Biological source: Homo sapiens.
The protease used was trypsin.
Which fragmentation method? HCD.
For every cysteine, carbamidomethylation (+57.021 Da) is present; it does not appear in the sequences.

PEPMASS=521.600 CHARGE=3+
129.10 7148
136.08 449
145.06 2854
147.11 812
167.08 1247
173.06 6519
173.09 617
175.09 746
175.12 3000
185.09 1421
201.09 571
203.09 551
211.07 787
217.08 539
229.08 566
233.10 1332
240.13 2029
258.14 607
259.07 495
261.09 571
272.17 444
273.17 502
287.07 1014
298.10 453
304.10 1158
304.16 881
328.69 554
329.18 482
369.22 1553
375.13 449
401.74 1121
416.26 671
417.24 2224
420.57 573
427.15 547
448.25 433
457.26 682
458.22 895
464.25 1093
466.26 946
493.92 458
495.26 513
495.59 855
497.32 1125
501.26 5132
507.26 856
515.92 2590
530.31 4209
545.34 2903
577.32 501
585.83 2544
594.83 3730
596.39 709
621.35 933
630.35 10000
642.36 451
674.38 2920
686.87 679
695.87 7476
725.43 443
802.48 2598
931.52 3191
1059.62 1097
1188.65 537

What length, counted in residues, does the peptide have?
It contains 12 residues.

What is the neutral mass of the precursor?
First m/z − 1.00728, then × 3: 1561.778 Da.

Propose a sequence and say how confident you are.
[+43.0058]-EMAEKEKEKIER - firm

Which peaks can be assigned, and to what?
175.12 y1 +R | 304.16 y2 +E | 417.24 y3 +I | 545.34 y4 +K | 273.17 y4^2 | 674.38 y5 +E | 802.48 y6 +K | 401.74 y6^2 | 931.52 y7 +E | 466.26 y7^2 | 1059.62 y8 +K | 530.31 y8^2 | 1188.65 y9 +E | 594.83 y9^2 | 630.35 y10^2 +A | 420.57 y10^3 | 695.87 y11^2 +M | 464.25 y11^3 | 173.06 b1 +[+43.0058]-E | 304.10 b2 +M | 375.13 b3 +A | 328.69 y5-H2O^2 | 329.18 y5-NH3^2 | 457.26 y7-H2O^2 | 585.83 y9-H2O^2 | 621.35 y10-H2O^2 | 686.87 y11-H2O^2 | 145.06 a1 | 515.92 p-NH3^3 | 173.09 internal AE-CO | 175.09 internal MA-CO | 201.09 internal AE | 203.09 internal MA | 240.13 internal EK-H2O | 258.14 internal EK | 458.22 internal AEKE